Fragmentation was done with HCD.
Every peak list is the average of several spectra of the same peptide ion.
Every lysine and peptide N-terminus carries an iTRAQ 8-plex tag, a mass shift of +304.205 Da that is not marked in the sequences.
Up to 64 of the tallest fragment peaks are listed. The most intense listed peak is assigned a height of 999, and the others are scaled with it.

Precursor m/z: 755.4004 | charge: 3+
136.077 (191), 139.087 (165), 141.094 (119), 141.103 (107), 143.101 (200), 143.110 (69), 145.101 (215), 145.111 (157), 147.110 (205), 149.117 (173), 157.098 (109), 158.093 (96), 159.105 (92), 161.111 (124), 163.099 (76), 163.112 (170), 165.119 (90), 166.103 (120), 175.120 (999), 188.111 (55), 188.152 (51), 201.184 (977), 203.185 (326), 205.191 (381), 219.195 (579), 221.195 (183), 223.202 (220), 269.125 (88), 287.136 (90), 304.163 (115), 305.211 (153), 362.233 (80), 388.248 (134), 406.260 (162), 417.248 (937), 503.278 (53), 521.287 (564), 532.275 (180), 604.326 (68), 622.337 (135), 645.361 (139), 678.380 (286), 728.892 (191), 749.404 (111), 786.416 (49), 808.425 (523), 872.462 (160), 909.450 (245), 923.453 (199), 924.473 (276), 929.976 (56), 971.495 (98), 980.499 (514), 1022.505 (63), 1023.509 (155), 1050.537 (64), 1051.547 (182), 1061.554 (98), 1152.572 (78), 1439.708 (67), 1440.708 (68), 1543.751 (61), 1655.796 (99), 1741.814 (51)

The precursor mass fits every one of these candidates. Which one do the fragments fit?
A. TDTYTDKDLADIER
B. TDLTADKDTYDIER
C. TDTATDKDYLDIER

C - TDTATDKDYLDIER. Matched fragment ions of the b and y series: 10 for A, 9 for B and 17 for C.

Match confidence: 99%
Identified fragments: immonium Y = 136.077 | y(1)-NH3 = 158.093 | y(1) = 175.120 | y(2)-NH3 = 287.136 | y(2) = 304.163 | intact tag = 305.211 | b(1) = 406.260 | y(3) = 417.248 | b(2)-H2O = 503.278 | b(2) = 521.287 | y(4) = 532.275 | b(3)-H2O = 604.326 | b(3) = 622.337 | y(5) = 645.361 | y(8)++ = 678.380 | b(8)++ = 728.892 | precursor-H2O+++ = 749.404 | y(10)++ = 786.416 | y(6) = 808.425 | y(12)++ = 872.462 | b(6) = 909.450 | y(7) = 923.453 | b(11)++ = 924.473 | y(13)++ = 929.976